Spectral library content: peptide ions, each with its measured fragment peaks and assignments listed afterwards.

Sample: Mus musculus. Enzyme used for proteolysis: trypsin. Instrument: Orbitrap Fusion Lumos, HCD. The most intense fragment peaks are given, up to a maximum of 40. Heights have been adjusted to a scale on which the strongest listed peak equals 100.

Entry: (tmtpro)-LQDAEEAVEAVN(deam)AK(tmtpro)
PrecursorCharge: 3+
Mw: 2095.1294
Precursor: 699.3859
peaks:
102.055 (rel. int. 26) "E immonium"
143.118 (rel. int. 12) "int(AV-CO)"
171.113 (rel. int. 11) "int(AV)"
173.092 (rel. int. 5) "int(AE-CO)"
178.262 (rel. int. 7)
201.087 (rel. int. 21) "int(AE)"
229.119 (rel. int. 18) "int(VE)"
230.171 (rel. int. 10)
241.082 (rel. int. 8) "int(EE-H2O)"
259.093 (rel. int. 31) "int(EE)"
300.156 (rel. int. 13) "int(EAV)"
305.215 (rel. int. 9) "cleaved tag"
312.119 (rel. int. 5) "int(AEE-H2O)"
316.114 (rel. int. 7) "int(DAE)"
330.130 (rel. int. 12) "int(AEE)"
331.196 (rel. int. 16)
366.715 (rel. int. 38)
388.289 (rel. int. 6)
418.299 (rel. int. 18) "b1"
431.236 (rel. int. 58)
451.321 (rel. int. 67) "y1"
486.753 (rel. int. 7)
495.758 (rel. int. 77)
522.358 (rel. int. 74) "y2"
531.276 (rel. int. 51)
546.358 (rel. int. 27) "b2"
580.811 (rel. int. 8)
619.375 (rel. int. 6) "y3-H2O"
637.385 (rel. int. 100) "y3"
661.385 (rel. int. 57) "b3"
732.423 (rel. int. 73) "b4"
736.454 (rel. int. 39) "y4"
807.492 (rel. int. 24) "y5"
861.466 (rel. int. 59) "b5"
918.524 (rel. int. 5) "y6-H2O"
936.535 (rel. int. 17) "y6"
990.508 (rel. int. 45) "b6"
1043.535 (rel. int. 5) "b7-H2O"
1061.546 (rel. int. 68) "b7"
1160.614 (rel. int. 10) "b8"
END
Confidence in the match: confident, 99%

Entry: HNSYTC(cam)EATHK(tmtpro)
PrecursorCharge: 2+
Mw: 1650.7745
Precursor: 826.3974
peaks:
110.071 (rel. int. 67) "H immonium"
178.258 (rel. int. 97)
178.268 (rel. int. 13)
207.088 (rel. int. 27)
224.114 (rel. int. 17) "a2"
230.170 (rel. int. 12)
235.083 (rel. int. 29) "b2-NH3"
252.109 (rel. int. 100) "b2"
291.120 (rel. int. 17)
305.215 (rel. int. 13) "cleaved tag"
321.131 (rel. int. 13) "b3-H2O"
339.141 (rel. int. 22) "b3"
388.288 (rel. int. 23)
451.321 (rel. int. 83) "y1"
474.212 (rel. int. 14) "a4"
502.205 (rel. int. 18) "b4"
575.795 (rel. int. 15) "y7^2+"
585.243 (rel. int. 17) "b5-H2O"
588.379 (rel. int. 77) "y2"
689.427 (rel. int. 40) "y3"
757.866 (rel. int. 27) "y10^2+"
760.465 (rel. int. 36) "y4"
817.391 (rel. int. 20) "precursor-H2O^2+"
864.325 (rel. int. 11) "a7"
889.254 (rel. int. 11)
889.509 (rel. int. 22) "y5"
892.328 (rel. int. 23) "b7"
927.344 (rel. int. 11)
963.360 (rel. int. 21) "b8"
1046.407 (rel. int. 11) "b9-H2O"
1049.534 (rel. int. 33) "y6"
1064.421 (rel. int. 11) "b9"
1150.582 (rel. int. 35) "y7"
1201.465 (rel. int. 13) "b10"
1219.480 (rel. int. 11)
1313.649 (rel. int. 13) "y8"
1400.681 (rel. int. 20) "y9"
1495.647 (rel. int. 27)
1496.686 (rel. int. 13)
1514.727 (rel. int. 11) "y10"
END
Confidence in the match: confident, 99%

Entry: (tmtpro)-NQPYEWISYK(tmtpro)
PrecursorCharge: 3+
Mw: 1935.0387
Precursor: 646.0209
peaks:
110.071 (rel. int. 25)
136.076 (rel. int. 21) "Y immonium"
159.092 (rel. int. 86) "W immonium"
183.149 (rel. int. 29)
211.144 (rel. int. 9)
213.087 (rel. int. 11)
230.170 (rel. int. 15)
233.129 (rel. int. 14)
251.103 (rel. int. 46) "int(SY)"
272.176 (rel. int. 10)
274.162 (rel. int. 10)
305.215 (rel. int. 15) "cleaved tag"
312.155 (rel. int. 10)
322.688 (rel. int. 14)
323.225 (rel. int. 19)
390.166 (rel. int. 14) "int(PYE)"
390.222 (rel. int. 7)
419.258 (rel. int. 19) "b1"
436.285 (rel. int. 7)
451.320 (rel. int. 55) "y1"
461.304 (rel. int. 7)
462.308 (rel. int. 10)
519.322 (rel. int. 9) "a2"
520.252 (rel. int. 12)
533.381 (rel. int. 16)
547.317 (rel. int. 100) "b2"
561.781 (rel. int. 8)
575.392 (rel. int. 22)
614.384 (rel. int. 35) "y2"
698.397 (rel. int. 15)
701.416 (rel. int. 86) "y3"
737.435 (rel. int. 17)
737.936 (rel. int. 21)
786.969 (rel. int. 10)
807.432 (rel. int. 18) "b4"
814.503 (rel. int. 15) "y4"
856.000 (rel. int. 7)
908.482 (rel. int. 9) "a5"
936.476 (rel. int. 82) "b5"
1122.556 (rel. int. 11) "b6"
END
Confidence in the match: confident, 99%

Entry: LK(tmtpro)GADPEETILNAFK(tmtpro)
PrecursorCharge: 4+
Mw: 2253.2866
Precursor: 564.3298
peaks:
120.081 (rel. int. 31) "F immonium"
158.093 (rel. int. 6)
191.118 (rel. int. 4)
199.108 (rel. int. 5) "int(PE-CO)"
216.098 (rel. int. 4)
227.103 (rel. int. 13) "int(PE)"
228.134 (rel. int. 8) "int(LN)"
230.170 (rel. int. 8)
288.203 (rel. int. 5)
299.698 (rel. int. 6) "y2^2+"
305.215 (rel. int. 6) "cleaved tag"
309.201 (rel. int. 5)
337.711 (rel. int. 11)
356.145 (rel. int. 15) "int(PEE)"
376.252 (rel. int. 5)
395.244 (rel. int. 9) "b5^2+"
418.299 (rel. int. 12)
439.183 (rel. int. 9)
451.320 (rel. int. 100) "y1"
457.194 (rel. int. 5) "int(PEET)"
488.283 (rel. int. 7)
489.336 (rel. int. 7)
508.291 (rel. int. 8) "b7^2+"
572.813 (rel. int. 14) "b8^2+"
598.389 (rel. int. 54) "y2"
601.370 (rel. int. 16)
614.332 (rel. int. 44) "b9-H2O^2+"
617.394 (rel. int. 5)
623.337 (rel. int. 37) "b9^2+"
665.882 (rel. int. 7)
669.426 (rel. int. 14) "y3"
670.874 (rel. int. 21) "b10-H2O^2+"
674.409 (rel. int. 7)
679.879 (rel. int. 20) "b10^2+"
714.453 (rel. int. 10)
745.453 (rel. int. 6)
783.469 (rel. int. 13) "y4"
789.480 (rel. int. 25) "b5"
902.565 (rel. int. 7)
929.543 (rel. int. 5)
END
Confidence in the match: confident, 99%